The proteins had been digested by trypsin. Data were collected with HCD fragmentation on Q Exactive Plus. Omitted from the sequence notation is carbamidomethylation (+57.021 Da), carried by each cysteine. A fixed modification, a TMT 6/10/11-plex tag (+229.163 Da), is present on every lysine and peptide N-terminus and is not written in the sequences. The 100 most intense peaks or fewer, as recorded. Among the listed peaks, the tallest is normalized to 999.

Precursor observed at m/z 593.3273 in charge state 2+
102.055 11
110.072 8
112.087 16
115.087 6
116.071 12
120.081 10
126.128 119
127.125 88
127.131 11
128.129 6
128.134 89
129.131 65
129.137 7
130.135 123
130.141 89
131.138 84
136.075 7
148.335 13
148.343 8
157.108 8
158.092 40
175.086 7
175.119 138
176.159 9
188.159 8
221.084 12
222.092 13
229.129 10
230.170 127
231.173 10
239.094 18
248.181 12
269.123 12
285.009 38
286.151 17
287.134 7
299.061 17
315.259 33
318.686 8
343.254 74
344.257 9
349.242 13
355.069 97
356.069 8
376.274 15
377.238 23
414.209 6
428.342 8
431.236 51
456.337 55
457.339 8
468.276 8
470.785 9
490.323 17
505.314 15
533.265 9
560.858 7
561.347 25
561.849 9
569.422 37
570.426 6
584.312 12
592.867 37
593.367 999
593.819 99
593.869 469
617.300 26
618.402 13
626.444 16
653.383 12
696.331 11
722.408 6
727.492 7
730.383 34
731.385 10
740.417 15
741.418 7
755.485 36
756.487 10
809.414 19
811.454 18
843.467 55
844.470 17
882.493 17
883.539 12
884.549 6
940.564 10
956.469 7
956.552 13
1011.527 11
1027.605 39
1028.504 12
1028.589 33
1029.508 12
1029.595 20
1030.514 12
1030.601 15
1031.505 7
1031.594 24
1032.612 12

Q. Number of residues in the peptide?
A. 8 residues.

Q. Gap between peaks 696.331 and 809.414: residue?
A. The spacing comes out at 113.083. That corresponds to leucine or isoleucine (L/I), residue mass 113.084.

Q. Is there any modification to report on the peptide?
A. Negative.

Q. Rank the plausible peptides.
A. FLYSAAER
Assignment confidence: confident

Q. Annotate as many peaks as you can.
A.
102.055,imm(E)
112.087,imm(R-NH3)
120.081,imm(F)
126.128,reporter
127.125,reporter
127.131,reporter
128.129,reporter
128.134,reporter
129.131,reporter
129.137,reporter
130.135,reporter
130.141,reporter
131.138,reporter
136.075,imm(Y)
157.108,y1-H2O
158.092,y1-NH3
175.119,y1
230.170,cleaved tag
231.173,cleaved tag 13C
286.151,y2-H2O
287.134,y2-NH3
349.242,a1
377.238,b1
490.323,b2
533.265,y5
653.383,b3
696.331,y6
722.408,b4-H2O
740.417,b4
741.418,b4 13C
809.414,y7
811.454,b5
882.493,b6
1011.527,b7
Probable second peptide in the scan: LLIGEQGAR, charge 2, m/z 593.36; its peaks: y4 431.236, b2 456.337, b3 569.422, y6 617.300, b4 626.444, y7 730.383, b5 755.485, y8 843.467, b6 883.539, b7 940.564